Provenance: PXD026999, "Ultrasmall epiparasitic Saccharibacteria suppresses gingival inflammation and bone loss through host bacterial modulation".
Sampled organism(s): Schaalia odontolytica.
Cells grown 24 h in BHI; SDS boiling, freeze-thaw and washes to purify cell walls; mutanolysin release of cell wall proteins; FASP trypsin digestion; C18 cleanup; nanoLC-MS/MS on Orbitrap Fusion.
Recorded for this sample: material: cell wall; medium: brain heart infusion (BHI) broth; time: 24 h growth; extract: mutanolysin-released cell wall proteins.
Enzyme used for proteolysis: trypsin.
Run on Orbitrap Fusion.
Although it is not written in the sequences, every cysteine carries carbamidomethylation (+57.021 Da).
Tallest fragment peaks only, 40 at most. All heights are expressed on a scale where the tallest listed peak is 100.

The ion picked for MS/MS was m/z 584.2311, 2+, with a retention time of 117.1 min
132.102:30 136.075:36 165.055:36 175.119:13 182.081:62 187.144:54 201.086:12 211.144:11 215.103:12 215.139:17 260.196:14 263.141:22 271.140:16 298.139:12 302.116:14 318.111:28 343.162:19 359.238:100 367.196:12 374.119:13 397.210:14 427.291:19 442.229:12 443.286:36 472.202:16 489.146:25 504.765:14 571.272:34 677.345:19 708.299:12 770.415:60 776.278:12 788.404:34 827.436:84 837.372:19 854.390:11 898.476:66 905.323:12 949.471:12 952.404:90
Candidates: {"ADMVDDEEML": 0.75}
Labelled peaks: 132.10 = y1 | 263.14 = y2 | 318.11 = b3 | 776.28 = b7 | 905.32 = b8